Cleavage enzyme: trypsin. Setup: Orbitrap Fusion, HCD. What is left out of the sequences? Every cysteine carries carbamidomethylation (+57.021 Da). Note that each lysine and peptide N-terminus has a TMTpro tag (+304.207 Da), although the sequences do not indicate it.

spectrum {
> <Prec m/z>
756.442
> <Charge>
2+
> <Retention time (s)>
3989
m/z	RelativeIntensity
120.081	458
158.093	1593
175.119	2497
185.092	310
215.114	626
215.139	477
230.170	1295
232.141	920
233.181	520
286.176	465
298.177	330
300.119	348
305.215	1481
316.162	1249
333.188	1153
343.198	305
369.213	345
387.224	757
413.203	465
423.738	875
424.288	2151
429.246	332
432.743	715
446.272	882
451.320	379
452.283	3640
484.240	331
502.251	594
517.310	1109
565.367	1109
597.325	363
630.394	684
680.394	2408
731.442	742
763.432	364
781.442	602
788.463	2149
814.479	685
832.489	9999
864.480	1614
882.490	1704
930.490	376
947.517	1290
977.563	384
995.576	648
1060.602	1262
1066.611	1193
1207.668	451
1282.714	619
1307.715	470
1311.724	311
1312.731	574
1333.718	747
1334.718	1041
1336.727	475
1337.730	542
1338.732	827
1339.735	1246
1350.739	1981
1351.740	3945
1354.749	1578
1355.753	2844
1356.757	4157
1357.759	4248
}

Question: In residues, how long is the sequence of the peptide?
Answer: 11 residues in total.

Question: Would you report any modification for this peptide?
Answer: No reportable modification.

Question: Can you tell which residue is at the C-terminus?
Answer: Residue: arginine (R).

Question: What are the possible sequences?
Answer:
* FIDTTLAITGR, probability 99%

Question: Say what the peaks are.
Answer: immonium F (120.081); y(1)-NH3 (158.093); y(1) (175.119); y(2)-NH3 (215.114); int(TL) (215.139); y(2) (232.141); int(TLA) (286.176); whole tag (305.215); y(3)-NH3 (316.162); y(3) (333.188); int(AITG) (343.198); int(TTLA) (387.224); a(1) (424.288); y(4)-NH3 (429.246); y(4) (446.272); b(1) (452.283); y(5) (517.310); b(2) (565.367); y(6) (630.394); b(3) (680.394); y(7) (731.442); b(4)-H2O (763.432); b(4) (781.442); y(8)-H2O (814.479); y(8) (832.489); b(5)-H2O (864.480); b(5) (882.490); y(9)-NH3 (930.490); y(9) (947.517); b(6)-H2O (977.563); b(6) (995.576); y(10) (1060.602); b(7) (1066.611)

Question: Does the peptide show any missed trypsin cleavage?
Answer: The peptide contains none.